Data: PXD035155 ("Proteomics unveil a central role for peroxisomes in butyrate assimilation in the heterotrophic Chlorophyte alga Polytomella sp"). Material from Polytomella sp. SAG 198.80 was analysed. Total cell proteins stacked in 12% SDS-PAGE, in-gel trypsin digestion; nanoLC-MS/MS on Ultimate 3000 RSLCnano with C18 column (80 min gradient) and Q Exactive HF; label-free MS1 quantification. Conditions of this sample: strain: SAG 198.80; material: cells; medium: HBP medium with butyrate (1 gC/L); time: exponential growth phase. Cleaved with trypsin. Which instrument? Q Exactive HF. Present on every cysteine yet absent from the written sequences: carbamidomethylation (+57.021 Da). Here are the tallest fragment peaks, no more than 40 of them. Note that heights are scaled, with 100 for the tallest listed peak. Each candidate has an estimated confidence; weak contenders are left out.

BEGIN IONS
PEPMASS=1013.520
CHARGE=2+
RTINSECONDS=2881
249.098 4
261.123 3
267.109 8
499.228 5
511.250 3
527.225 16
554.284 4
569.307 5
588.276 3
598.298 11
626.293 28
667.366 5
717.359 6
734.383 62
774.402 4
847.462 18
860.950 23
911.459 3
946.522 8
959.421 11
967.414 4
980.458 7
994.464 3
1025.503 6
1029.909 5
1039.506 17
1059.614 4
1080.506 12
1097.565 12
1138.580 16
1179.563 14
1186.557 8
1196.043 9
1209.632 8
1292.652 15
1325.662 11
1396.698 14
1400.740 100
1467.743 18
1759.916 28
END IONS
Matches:
1. FGTPGVAADISHVNTNAQVK (0.90)
Elemental formula: C88H140N26O29
Theoretical neutral mass: 2025.0280 Da
Cleavages seen: 8 of 19
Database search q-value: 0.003
Protein match: Malate dehydrogenase (PPAR00522_LOCUS17819, A0A6U0Y689)
Location: 59-78
Measured neutral mass: 2025.025 Da
Termini: one end was not made by the enzyme
Stretches of unproven order: F1-G2, P4-V6, D9-I10, S11-V13, N14-T15, N16-K20
Matched peaks: 734.38 -> y_14²⁺, 860.95 -> y_17²⁺, 1467.74 -> b_15, 1396.70 -> y_13, 1097.57 -> y_10, 1325.66 -> y_12, 774.40 -> y_7, 511.25 -> int(PGVAAD), 911.46 -> y_18²⁺